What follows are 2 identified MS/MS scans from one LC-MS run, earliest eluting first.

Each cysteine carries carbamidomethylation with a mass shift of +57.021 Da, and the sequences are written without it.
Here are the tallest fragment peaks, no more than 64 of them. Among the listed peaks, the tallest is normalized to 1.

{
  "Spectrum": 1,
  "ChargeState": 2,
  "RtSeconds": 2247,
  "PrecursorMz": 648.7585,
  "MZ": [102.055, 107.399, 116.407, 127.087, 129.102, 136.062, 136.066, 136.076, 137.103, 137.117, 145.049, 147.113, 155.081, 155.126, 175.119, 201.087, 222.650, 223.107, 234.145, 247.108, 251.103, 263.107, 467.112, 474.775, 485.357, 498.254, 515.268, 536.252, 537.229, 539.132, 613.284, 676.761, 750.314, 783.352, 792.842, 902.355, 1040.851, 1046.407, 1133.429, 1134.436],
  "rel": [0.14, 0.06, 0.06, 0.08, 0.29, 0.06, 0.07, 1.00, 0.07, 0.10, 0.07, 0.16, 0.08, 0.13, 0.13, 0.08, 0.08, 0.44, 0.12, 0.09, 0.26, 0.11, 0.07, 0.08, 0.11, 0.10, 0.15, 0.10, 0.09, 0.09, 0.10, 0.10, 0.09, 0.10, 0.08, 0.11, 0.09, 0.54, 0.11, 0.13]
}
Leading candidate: YSGSCEN(deam)TYSK
Reliability: 0.99
Next best: nothing close
Modifications: deamidation on N7
Elemental formula: C53H77N13O23S
Neutral mass: 1295.502 Da
Order taken from the database: G3-S4, C5-E6, T8-Y9
Peak labels: imm Y at 136.076, y9 at 1046.407, a2 at 223.107, y1-18 at 129.102, b2 at 251.103, y1 at 147.113, imm E at 102.055, y10 M+1 at 1134.436, y2 at 234.145, y10 at 1133.429, y7 at 902.355, y4 at 498.254, y5 at 613.284

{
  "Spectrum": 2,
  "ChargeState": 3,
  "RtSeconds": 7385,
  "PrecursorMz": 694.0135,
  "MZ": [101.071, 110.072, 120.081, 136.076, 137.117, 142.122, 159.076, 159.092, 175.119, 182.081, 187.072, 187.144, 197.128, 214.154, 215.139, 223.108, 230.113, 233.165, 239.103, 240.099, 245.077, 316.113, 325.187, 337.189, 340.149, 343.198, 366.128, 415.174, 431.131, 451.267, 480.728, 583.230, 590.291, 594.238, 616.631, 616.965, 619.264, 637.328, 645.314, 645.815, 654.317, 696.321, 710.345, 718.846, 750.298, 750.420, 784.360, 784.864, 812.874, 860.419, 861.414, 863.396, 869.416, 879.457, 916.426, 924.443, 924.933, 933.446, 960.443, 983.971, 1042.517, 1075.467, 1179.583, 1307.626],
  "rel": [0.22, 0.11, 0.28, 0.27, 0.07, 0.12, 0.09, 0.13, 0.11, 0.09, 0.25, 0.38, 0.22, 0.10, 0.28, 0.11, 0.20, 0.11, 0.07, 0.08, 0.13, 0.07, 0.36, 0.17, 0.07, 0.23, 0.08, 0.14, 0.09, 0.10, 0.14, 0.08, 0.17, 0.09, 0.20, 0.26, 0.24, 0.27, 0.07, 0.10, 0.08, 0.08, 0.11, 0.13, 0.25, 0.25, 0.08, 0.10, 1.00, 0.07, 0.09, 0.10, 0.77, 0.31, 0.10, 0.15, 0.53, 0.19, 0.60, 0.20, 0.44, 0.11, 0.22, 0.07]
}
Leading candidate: LTQLGMEQHYELGEYIR
Reliability: 0.99
Next best: nothing close
Modifications: none
Elemental formula: C92H142N24O29S
Neutral mass: 2079.019 Da
Order taken from the database: G13-E14, Y15-I16
Peak labels: y13^2 at 812.874, y14^2 at 869.416, y15-17^2 at 924.933, y8 at 1042.517, a2 at 187.144, b3-18 at 325.187, y7 at 879.457, b2 at 215.139, imm Y at 136.076, y5 at 637.328, internal GE at 187.072, y6 at 750.420, b3 at 343.198, y9 at 1179.583, b2-18 at 197.128, imm Q at 101.071, y16^2 at 983.971, internal TQ at 230.113, y15^2 at 933.446, y9^2 at 590.291, y15-18^2 at 924.443, y11^2 at 718.846, y1 at 175.119, imm H at 110.072, y3 at 451.267, y12^2 M+1 at 784.864, y10-17^2 at 645.815, internal GE-28 at 159.076, y12^2 at 784.360, y10^2 at 654.317, y10 at 1307.626, y10-18^2 at 645.314, y14-18^2 at 860.419

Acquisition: The sample analysed here came from Homo sapiens. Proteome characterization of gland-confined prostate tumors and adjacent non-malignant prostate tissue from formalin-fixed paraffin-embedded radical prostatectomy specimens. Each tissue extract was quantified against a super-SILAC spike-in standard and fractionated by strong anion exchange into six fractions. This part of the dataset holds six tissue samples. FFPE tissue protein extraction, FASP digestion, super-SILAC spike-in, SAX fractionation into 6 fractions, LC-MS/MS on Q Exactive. Sample conditions: material: FFPE prostate tissue; extract: whole cell protein extract; method: super-SILAC spike-in, SAX fractionation, Q Exactive. Ions fragmented via HCD.